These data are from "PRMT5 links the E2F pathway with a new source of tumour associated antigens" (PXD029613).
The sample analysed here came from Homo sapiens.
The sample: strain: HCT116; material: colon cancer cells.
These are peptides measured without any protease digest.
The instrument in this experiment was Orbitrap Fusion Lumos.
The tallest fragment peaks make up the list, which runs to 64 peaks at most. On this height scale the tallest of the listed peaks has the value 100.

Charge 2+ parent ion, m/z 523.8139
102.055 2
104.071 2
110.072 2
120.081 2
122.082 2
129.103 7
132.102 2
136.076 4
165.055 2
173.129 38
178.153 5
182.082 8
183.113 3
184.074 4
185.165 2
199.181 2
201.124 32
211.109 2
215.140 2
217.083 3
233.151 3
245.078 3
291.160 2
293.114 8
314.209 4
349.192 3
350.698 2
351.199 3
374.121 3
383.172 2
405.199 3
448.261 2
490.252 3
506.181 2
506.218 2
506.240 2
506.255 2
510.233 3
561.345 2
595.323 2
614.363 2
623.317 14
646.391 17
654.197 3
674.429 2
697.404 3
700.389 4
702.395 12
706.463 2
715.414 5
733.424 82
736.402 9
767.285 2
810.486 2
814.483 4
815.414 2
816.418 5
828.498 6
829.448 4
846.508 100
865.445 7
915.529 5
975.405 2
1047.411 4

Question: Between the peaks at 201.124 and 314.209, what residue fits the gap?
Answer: The step is 113.085; leucine or isoleucine (L/I) has residue mass 113.084 and matches it.

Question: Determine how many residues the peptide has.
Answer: Residues: 10.

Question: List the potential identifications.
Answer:
1. SLLSGRISTL (99%)

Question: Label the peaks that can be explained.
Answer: [(132.102, "y1"), (173.129, "a2"), (183.113, "b2-H2O"), (201.124, "b2"), (215.140, "y2-H2O"), (233.151, "y2"), (314.209, "b3"), (614.363, "b6"), (646.391, "y6"), (715.414, "y7-H2O"), (733.424, "y7"), (814.483, "b8"), (828.498, "y8-H2O"), (846.508, "y8"), (915.529, "b9")]
Likely co-fragmented peptide: HTDVGLLEY/2 at m/z 523.76, with y1 182.082, b5 510.233, b6 623.317, b7 736.402, b8 865.445